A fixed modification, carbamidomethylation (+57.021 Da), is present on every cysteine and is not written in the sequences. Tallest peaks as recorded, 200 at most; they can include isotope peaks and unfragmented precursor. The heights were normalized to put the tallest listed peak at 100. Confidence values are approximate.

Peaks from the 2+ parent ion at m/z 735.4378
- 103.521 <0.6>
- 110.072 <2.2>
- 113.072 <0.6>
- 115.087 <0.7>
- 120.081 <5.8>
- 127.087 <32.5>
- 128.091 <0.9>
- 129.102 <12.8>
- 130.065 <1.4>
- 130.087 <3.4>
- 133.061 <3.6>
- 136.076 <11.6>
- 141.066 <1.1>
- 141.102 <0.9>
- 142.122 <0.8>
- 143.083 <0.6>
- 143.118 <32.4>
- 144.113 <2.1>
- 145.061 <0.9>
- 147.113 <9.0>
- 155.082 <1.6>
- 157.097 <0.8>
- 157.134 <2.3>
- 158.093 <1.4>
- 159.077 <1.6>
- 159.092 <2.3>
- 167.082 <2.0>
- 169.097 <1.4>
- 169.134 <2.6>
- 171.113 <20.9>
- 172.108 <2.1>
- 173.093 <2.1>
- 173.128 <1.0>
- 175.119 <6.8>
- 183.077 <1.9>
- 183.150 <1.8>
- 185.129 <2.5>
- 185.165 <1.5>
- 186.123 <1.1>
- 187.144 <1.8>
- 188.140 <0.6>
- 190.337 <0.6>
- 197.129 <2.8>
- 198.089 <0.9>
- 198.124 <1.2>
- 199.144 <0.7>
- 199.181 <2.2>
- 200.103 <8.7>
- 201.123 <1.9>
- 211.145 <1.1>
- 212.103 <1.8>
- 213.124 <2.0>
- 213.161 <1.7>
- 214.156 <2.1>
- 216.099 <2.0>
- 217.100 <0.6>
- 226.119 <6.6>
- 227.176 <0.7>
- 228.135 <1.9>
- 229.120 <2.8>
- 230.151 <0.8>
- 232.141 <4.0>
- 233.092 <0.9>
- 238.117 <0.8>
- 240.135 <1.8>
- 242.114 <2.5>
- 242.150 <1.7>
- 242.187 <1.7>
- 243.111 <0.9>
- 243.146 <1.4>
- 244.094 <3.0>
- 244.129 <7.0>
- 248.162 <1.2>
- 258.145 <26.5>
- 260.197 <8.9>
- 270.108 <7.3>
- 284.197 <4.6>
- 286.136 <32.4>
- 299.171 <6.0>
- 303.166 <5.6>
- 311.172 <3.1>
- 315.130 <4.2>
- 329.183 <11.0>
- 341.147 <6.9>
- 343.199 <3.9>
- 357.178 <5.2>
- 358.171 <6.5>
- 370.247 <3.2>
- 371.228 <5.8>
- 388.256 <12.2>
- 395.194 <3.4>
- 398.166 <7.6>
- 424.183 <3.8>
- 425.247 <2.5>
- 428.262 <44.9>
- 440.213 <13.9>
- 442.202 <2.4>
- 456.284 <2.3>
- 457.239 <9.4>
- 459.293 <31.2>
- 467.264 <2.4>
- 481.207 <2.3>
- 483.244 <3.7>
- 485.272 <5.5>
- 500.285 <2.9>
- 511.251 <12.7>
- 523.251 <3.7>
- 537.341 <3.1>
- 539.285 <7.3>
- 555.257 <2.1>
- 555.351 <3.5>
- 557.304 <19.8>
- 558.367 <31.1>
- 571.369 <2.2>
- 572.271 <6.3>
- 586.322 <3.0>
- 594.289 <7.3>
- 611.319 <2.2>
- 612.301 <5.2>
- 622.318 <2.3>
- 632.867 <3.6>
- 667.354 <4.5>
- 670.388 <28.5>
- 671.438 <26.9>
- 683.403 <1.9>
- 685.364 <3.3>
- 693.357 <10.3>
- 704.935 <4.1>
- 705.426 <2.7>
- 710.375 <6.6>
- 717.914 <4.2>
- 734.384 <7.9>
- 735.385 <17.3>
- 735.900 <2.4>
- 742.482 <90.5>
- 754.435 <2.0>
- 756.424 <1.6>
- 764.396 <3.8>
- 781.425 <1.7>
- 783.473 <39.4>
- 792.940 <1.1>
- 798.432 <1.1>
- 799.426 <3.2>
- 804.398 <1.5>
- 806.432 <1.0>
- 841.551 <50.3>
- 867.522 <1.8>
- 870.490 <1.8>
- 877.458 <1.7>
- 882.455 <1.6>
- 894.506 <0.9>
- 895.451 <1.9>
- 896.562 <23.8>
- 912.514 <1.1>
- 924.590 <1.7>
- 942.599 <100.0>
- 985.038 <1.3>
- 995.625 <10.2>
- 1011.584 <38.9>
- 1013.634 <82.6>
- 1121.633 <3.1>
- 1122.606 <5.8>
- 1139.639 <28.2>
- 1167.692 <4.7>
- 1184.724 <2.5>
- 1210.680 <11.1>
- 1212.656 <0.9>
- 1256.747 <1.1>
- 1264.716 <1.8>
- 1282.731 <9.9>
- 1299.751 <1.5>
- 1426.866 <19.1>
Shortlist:
1. GIDK(+43.01)ATVAIVAQLK | fairly high
Mods: carbamylation on K4; Chemical formula: C65H116N18O20; Monoisotopic mass: 1468.8613 Da; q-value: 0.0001; Protein: Chaperonin GroEL (groEL, P30718); Protein positions: 119-132; Taxon: Pseudomonas aeruginosa; Residues the ladder does not order: G1-I2
Marked peaks: 147.113 = y(1)+, 260.197 = y(2)+, 388.256 = y(3)+, 459.293 = y(4)+, 558.367 = y(5)+, 742.482 = y(7)+, 841.551 = y(8)+, 942.599 = y(9)+, 1013.634 = y(10)+, 171.113 = b(2)+, 286.136 = b(3)+, 457.239 = b(4)+, 799.426 = b(8)+, 912.514 = b(9)+, 1011.584 = b(10)+, 1210.680 = b(12)+, 129.102 = y(1)-H2O+, 130.087 = y(1)-NH3+, 242.187 = y(2)-H2O+, 370.247 = y(3)-H2O+, 371.228 = y(3)-NH3+, 924.590 = y(9)-H2O+, 995.625 = y(10)-H2O+, 1282.731 = y(12)-NH3+, 440.213 = b(4)-NH3+, 511.251 = b(5)-NH3+, 611.319 = b(6)-H2O+, 612.301 = b(6)-NH3+, 781.425 = b(8)-H2O+, 894.506 = b(9)-H2O+, 143.118 = a(2)+, 258.145 = a(3)+, 155.082 = internal-AT-H2O, 157.134 = internal-AI-CO, 172.108 = internal-AQ-CO, 173.093 = internal-AT, 173.128 = internal-TV-CO, 185.129 = internal-AI, 185.165 = internal-IV-CO, 200.103 = internal-AQ, 201.123 = internal-TV, 213.161 = internal-IV, 214.156 = internal-QL-CO, 229.120 = internal-ID, 242.150 = internal-QL, 243.146 = internal-K(+43.01)A, 284.197 = internal-VAI, 299.171 = internal-VAQ, 343.199 = internal-ATVA, 358.171 = internal-DK(+43.01)A

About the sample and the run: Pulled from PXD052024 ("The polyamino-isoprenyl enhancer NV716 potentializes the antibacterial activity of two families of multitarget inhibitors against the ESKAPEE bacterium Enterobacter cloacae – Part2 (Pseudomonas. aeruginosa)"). The sample was taken from Pseudomonas aeruginosa BWHPSA046. The sample: strain: PAO1; material: total cell lysate; extract: streptavidin enrichment of desthiobiotin-clicked proteins. Protein digestion was performed with trypsin. The data come from Q Exactive Plus. Fragment peaks have been charge-reduced to 1+ wherever their charge could be determined.